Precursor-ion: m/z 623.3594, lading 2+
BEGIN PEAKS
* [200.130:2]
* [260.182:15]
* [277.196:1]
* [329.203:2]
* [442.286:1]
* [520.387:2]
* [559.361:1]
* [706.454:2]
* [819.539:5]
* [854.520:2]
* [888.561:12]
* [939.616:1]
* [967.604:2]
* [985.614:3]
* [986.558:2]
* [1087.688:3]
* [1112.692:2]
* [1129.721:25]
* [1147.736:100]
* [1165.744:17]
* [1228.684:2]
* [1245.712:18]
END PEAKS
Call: R(+6)PS(ph)LGELLLR(+6)
Match confidence: 0.99
PTMs: a heavy SILAC label on R1, phosphorylation on S3 and a heavy SILAC label on R10 | Calculated mass: 1244.7045 Da | Precursor error: -0.2 ppm | Protein match: FHF complex subunit HOOK-interacting protein 1B (FHIP1B, Q8N612) | Species: Homo sapiens | Precursor neutral mass: 1244.704 Da
Identified fragments: b2 at 260.18, y2-NH3 at 277.20, b3-H3PO4 at 329.20, b4-H3PO4 at 442.29, y4 at 520.39, y6 at 706.45, y7 at 819.54, b8-H3PO4 at 854.52, y8-H3PO4 at 888.56, b9-H3PO4 at 967.60, y9-H3PO4 at 985.61, precursor at 1245.71

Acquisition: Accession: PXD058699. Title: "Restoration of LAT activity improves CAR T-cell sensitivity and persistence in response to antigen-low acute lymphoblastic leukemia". The analysed material came from Homo sapiens. Proteins were cut into peptides with trypsin. Instrument for these spectra: Q Exactive HF-X. The software merged each recognised isotope cluster into one peak at charge 1.